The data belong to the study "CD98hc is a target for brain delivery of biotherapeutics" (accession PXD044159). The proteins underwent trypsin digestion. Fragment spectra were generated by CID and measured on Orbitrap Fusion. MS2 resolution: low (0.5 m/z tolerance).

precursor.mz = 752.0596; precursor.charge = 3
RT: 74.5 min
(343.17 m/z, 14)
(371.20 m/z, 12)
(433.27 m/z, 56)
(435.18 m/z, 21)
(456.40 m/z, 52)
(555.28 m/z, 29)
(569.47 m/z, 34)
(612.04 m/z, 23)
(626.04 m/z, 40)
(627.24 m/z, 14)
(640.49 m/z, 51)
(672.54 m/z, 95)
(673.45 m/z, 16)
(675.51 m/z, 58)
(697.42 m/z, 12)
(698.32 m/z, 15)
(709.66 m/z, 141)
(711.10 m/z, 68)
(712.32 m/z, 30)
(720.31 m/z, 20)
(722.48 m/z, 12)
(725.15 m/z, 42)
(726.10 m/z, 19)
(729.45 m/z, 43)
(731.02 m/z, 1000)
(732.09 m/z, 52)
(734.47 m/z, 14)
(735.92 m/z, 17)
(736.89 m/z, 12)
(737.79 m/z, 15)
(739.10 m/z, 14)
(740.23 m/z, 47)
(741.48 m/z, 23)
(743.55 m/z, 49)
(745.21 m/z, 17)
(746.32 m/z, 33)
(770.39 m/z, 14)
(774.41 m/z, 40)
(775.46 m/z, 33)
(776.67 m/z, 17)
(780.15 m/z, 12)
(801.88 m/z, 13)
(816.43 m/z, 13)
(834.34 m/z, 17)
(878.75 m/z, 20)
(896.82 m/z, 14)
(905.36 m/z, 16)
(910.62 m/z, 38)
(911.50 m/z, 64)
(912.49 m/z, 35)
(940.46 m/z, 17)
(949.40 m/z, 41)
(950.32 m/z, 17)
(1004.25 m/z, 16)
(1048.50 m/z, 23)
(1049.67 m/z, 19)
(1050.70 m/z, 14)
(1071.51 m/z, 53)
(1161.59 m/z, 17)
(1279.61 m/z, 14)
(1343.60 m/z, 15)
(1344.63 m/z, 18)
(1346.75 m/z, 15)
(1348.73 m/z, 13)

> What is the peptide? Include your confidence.
[+229.1629]-GIVFQHPEIVAHM[+15.9949]DLM[+15.9949]R [near certain, 99%]

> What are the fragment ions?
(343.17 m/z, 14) unknown
(371.20 m/z, 12) unknown
(433.27 m/z, 56) unknown
(435.18 m/z, 21) y(3)
(456.40 m/z, 52) b(6)^2
(555.28 m/z, 29) unknown
(569.47 m/z, 34) b(8)^2
(612.04 m/z, 23) unknown
(626.04 m/z, 40) b(9)^2
(627.24 m/z, 14) unknown
(640.49 m/z, 51) unknown
(672.54 m/z, 95) y(11)^2
(673.45 m/z, 16) unknown
(675.51 m/z, 58) b(10)^2
(697.42 m/z, 12) unknown
(698.32 m/z, 15) unknown
(709.66 m/z, 141) unknown
(711.10 m/z, 68) b(11)^2
(712.32 m/z, 30) unknown
(720.31 m/z, 20) unknown
(722.48 m/z, 12) unknown
(725.15 m/z, 42) unknown
(726.10 m/z, 19) unknown
(729.45 m/z, 43) unknown
(731.02 m/z, 1000) unknown
(732.09 m/z, 52) unknown
(734.47 m/z, 14) unknown
(735.92 m/z, 17) unknown
(736.89 m/z, 12) unknown
(737.79 m/z, 15) unknown
(739.10 m/z, 14) unknown
(740.23 m/z, 47) unknown
(741.48 m/z, 23) unknown
(743.55 m/z, 49) unknown
(745.21 m/z, 17) unknown
(746.32 m/z, 33) unknown
(770.39 m/z, 14) unknown
(774.41 m/z, 40) b(5)
(775.46 m/z, 33) unknown
(776.67 m/z, 17) unknown
(780.15 m/z, 12) unknown
(801.88 m/z, 13) unknown
(816.43 m/z, 13) unknown
(834.34 m/z, 17) unknown
(878.75 m/z, 20) unknown
(896.82 m/z, 14) unknown
(905.36 m/z, 16) unknown
(910.62 m/z, 38) b(14)^2
(911.50 m/z, 64) b(6)
(912.49 m/z, 35) b(6)+i
(940.46 m/z, 17) unknown
(949.40 m/z, 41) unknown
(950.32 m/z, 17) unknown
(1004.25 m/z, 16) unknown
(1048.50 m/z, 23) unknown
(1049.67 m/z, 19) unknown
(1050.70 m/z, 14) unknown
(1071.51 m/z, 53) unknown
(1161.59 m/z, 17) unknown
(1279.61 m/z, 14) unknown
(1343.60 m/z, 15) unknown
(1344.63 m/z, 18) unknown
(1346.75 m/z, 15) unknown
(1348.73 m/z, 13) unknown

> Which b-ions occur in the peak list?
b5, b6, b8, b9, b10, b11 and b14.

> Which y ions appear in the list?
y3 and y11.

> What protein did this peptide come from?
Laminin subunit alpha-2 (LAMA2, P24043), residues 1209 to 1225.

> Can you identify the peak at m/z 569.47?
You are looking at b(8)^2 at m/z 569.47, which corresponds to the first 8 residues (GIVFQHPE), charge 2+.